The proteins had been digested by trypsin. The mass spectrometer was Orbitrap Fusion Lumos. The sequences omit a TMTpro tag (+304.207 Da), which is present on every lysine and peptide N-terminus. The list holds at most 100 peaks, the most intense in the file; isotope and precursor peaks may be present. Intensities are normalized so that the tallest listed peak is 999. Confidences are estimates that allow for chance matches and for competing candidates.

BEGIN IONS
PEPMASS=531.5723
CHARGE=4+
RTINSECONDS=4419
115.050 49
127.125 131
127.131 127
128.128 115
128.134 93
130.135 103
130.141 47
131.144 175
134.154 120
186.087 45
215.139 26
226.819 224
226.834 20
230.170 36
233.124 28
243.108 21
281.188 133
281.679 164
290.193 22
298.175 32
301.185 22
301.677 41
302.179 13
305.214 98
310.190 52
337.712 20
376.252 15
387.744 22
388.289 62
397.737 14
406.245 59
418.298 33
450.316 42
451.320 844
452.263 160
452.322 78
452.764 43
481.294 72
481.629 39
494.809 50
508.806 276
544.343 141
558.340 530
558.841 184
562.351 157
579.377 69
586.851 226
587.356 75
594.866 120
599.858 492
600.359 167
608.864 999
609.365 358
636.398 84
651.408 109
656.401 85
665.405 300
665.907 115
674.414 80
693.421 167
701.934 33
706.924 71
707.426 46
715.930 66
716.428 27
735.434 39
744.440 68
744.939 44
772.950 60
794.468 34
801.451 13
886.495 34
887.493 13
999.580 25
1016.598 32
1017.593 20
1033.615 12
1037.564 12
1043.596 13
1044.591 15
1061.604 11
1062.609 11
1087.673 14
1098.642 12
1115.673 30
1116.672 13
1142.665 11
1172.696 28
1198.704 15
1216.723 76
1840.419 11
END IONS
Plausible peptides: {"ALREELVTLTGGQK": "99%"}
Modified residues: only the fixed ones; Molecular formula: C81[13C]14H165N21[15N]4O28; Error: -0.3 ppm; Intensity explained: 80%; Backbone bonds with an ion: 11 of 13; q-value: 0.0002; Observed mass: 2122.260 Da; Order not shown by the fragments: L2-E4
Peak labels:
- 115.05: int GG
- 127.13: reporter ion
- 127.13: reporter ion
- 128.13: reporter ion
- 128.13: reporter ion
- 130.14: reporter ion
- 130.14: reporter ion
- 131.14: reporter ion
- 134.15: reporter ion
- 186.09: int GQ
- 215.14: int TL
- 243.11: int GGQ
- 281.68: y2-17^2
- 290.19: y2^2
- 305.21: tag ion
- 310.19: y3-17^2
- 376.25: b1
- 387.74: b4^2
- 397.74: y5^2
- 451.32: y1
- 452.26: b5^2
- 452.32: y1+i
- 452.76: b5^2+i
- 508.81: b6^2
- 558.34: b7^2
- 558.84: b7^2+i
- 562.35: y2-17
- 579.38: y2
- 599.86: b8-18^2
- 600.36: b8-18^2+i
- 608.86: b8^2
- 609.37: b8^2+i
- 636.40: y3
- 656.40: b9-18^2
- 665.41: b9^2
- 665.91: b9^2+i
- 693.42: y4
- 706.92: b10-18^2
- 707.43: b10-18^2+i
- 715.93: b10^2
- 716.43: b10^2+i
- 735.43: b11-18^2
- 744.44: b11^2
- 744.94: b11^2+i
- 772.95: b12^2
- 794.47: y5
- 886.50: b5-17
- 887.49: b5-17+i
- 999.58: b6-17
- 1016.60: b6
- 1017.59: b6+i
- 1087.67: a7
- 1098.64: b7-17
- 1115.67: b7
- 1116.67: b7+i
- 1198.70: b8-18
- 1216.72: b8